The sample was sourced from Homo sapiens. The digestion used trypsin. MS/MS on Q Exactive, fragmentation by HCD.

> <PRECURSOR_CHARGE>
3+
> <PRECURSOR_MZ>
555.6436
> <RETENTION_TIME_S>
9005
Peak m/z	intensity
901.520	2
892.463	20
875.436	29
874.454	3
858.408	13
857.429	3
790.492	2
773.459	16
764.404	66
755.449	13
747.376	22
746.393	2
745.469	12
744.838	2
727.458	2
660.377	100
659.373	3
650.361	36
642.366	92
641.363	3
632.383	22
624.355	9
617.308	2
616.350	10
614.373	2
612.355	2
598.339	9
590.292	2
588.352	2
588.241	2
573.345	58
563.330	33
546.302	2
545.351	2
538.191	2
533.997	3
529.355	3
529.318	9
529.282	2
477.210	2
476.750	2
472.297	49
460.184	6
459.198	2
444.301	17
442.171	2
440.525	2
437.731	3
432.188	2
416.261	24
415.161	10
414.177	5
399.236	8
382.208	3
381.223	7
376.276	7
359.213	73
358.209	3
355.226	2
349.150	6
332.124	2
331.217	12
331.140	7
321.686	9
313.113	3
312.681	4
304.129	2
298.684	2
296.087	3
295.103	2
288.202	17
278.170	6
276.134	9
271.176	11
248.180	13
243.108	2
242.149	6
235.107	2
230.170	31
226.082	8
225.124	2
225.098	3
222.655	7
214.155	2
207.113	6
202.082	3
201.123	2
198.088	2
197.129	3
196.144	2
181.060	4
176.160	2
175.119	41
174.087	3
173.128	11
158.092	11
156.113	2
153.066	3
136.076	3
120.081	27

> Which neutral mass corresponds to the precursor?
It comes to 1663.909 Da, via (m/z − 1.00728) × 3.

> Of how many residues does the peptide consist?
It contains 12 residues.

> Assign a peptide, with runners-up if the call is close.
(+229.16)-EITSLQNSFQLR [very high]

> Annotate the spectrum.
  175.119 y1+
  288.202 y2+
  416.261 y3+
  563.330 y4+
  650.361 y5+
  764.404 y6+
  892.463 y7+
  359.213 b1+
  472.297 b2+
  573.345 b3+
  660.377 b4+
  773.459 b5+
  901.520 b6+
  158.092 y1-NH3+
  271.176 y2-NH3+
  399.236 y3-NH3+
  546.302 y4-NH3+
  746.393 y6-H2O+
  747.376 y6-NH3+
  874.454 y7-H2O+
  875.436 y7-NH3+
  437.731 y7-H2O++
  642.366 b4-H2O+
  755.449 b5-H2O+
  331.217 a1+
  444.301 a2+
  545.351 a3+
  632.383 a4+
  745.469 a5+
  173.128 internal-SL-CO
  174.087 internal-NS-CO
  201.123 internal-SL
  202.082 internal-NS
  207.113 internal-SF-CO
  214.155 internal-LQ-CO
  235.107 internal-SF
  242.149 internal-LQ
  243.108 internal-QN
  276.134 internal-FQ
  331.140 internal-NSF-H2O
  349.150 internal-NSF
  477.210 internal-QNSF
  120.081 immonium F
  230.170 cleaved tag

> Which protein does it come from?
Sarcolemmal membrane-associated protein (SLMAP, Q14BN4), residues 629 to 640.